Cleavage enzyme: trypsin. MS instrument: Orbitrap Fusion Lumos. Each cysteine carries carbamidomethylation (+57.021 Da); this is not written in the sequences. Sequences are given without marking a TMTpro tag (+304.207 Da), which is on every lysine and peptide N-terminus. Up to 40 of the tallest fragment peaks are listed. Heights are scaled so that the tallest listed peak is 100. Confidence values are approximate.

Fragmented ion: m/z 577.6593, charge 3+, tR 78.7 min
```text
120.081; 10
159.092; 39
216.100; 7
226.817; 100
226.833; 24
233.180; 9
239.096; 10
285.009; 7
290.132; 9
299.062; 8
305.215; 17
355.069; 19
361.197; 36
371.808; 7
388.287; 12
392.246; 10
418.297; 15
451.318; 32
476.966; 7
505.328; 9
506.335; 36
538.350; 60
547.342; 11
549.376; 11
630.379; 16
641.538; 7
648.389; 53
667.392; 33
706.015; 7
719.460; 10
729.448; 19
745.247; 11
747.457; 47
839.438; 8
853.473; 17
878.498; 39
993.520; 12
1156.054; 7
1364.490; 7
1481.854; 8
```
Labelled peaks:
| m/z | ion |
|---|---|
| 159.092 | Imm-W |
| 305.215 | cleaved tag |
| 418.297 | b1 |
| 451.318 | y1 |
| 538.350 | y2 |
| 547.342 | b2 |
| 630.379 | b3-H2O |
| 648.389 | b3 |
| 667.392 | y3 |
| 719.460 | a4 |
| 729.448 | b4-H2O |
| 747.457 | b4 |
| 853.473 | y4 |
| 878.498 | b5 |
Putative peptide: LETVMWESK, 99%
Calculated monoisotopic mass: 1729.9570 Da; Matched intensity: 51%; Cleavages seen: 8 of 8; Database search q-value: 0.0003; Precursor neutral mass: 1729.956 Da; Residues the ladder does not order: none